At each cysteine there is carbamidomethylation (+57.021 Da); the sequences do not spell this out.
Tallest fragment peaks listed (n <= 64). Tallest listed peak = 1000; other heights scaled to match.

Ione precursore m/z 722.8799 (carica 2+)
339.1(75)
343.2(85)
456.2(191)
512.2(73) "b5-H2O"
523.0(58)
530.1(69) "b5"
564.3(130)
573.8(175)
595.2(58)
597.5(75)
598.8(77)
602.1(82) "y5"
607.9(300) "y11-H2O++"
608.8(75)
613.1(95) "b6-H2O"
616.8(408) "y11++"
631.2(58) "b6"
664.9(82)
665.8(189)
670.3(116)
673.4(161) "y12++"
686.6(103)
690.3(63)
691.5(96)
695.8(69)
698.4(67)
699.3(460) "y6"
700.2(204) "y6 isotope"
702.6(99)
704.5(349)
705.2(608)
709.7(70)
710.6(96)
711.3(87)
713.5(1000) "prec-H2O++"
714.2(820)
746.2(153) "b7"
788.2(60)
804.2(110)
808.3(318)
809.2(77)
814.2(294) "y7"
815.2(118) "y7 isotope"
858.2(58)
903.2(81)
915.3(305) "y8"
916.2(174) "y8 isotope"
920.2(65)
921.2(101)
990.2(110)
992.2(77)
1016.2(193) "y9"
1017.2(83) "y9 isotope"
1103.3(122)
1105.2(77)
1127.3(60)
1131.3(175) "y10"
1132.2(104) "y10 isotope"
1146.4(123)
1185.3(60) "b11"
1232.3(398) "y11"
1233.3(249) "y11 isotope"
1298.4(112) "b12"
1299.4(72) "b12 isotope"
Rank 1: VLTDTTDPNDLLK
Confidence: almost certain
Could also be: nothing close
Modifications: none | Molecular formula: C62H105N15O24 | Calculated monoisotopic mass: 1443.7457 Da | Precursor mass error: -0.3 ppm | Matched intensity: 50% | Backbone bonds with an ion: 10 of 12 | Measured neutral mass: 1443.745 Da | Cleavage: one end was not made by the enzyme

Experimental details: In terms of species, the sample is from Ceratopteris richardii. Conditions of this sample: run type: fraction series; material: frond extract; extract: native extract, size exclusion chromatography. Enzyme: trypsin. Instrument for these spectra: Orbitrap Fusion. Fragments were measured at unit resolution, so match them within 0.5 m/z.